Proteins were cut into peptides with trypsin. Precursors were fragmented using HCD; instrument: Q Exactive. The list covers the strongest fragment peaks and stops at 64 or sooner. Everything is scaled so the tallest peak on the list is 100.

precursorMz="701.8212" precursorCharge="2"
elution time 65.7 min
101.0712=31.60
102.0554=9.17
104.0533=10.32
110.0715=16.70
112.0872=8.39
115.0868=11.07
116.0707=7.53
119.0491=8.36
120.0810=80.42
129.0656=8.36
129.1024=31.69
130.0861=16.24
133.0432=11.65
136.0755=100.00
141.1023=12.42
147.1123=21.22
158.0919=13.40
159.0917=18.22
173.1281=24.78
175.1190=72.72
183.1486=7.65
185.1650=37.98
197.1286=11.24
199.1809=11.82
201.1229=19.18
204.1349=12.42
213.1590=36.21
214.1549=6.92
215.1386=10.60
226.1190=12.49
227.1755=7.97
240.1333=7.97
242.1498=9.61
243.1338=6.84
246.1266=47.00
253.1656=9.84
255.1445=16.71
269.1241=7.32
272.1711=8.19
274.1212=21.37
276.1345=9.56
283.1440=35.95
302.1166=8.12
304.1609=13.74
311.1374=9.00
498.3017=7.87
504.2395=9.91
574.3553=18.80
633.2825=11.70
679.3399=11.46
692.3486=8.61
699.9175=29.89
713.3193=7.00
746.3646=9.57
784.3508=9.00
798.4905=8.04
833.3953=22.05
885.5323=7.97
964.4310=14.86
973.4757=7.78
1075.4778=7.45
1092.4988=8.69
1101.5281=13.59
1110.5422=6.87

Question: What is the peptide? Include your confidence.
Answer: YFQMSLEAEER
Certainty: 0.99

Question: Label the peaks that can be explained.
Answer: imm(Q) (101.07); imm(E) (102.06); imm(M) (104.05); imm(R-NH3) (112.09); imm(F) (120.08); imm(Y) (136.08); y1-NH3 (158.09); y1 (175.12); a2 (283.14); y2 (304.16); b2 (311.14); y4 (504.24); y5 (633.28); y6 (746.36); y7 (833.40); y8 (964.43); y9-NH3 (1075.48); y9 (1092.50)